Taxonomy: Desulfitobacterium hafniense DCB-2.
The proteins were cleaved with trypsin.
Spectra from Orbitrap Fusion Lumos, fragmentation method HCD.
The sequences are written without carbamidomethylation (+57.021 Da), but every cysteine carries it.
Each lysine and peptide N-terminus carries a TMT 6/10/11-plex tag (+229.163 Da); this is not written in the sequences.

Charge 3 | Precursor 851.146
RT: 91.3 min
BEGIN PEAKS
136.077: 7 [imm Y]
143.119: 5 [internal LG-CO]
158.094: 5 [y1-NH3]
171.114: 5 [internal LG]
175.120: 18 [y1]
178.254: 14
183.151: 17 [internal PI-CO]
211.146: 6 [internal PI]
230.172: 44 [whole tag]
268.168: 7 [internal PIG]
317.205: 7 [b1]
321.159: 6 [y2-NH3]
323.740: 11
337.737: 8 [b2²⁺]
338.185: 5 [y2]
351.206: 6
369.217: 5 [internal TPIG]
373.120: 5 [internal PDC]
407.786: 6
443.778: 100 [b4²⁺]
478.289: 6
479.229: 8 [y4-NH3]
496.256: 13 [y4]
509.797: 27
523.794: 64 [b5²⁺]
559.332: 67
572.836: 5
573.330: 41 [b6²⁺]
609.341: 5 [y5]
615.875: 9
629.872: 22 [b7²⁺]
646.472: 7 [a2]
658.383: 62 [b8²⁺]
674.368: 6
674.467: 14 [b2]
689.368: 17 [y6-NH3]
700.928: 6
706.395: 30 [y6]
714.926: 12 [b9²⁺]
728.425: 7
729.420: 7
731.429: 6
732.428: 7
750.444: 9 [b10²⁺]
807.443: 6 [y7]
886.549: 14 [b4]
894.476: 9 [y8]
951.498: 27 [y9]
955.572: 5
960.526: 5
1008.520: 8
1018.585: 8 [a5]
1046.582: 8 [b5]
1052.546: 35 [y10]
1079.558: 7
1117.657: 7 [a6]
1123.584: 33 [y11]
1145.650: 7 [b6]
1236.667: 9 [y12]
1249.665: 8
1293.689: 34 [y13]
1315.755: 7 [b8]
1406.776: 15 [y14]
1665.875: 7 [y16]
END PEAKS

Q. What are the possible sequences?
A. SKPDCVLGLATGSTPIGTYR, high, 99%

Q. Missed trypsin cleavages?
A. No missed cleavages.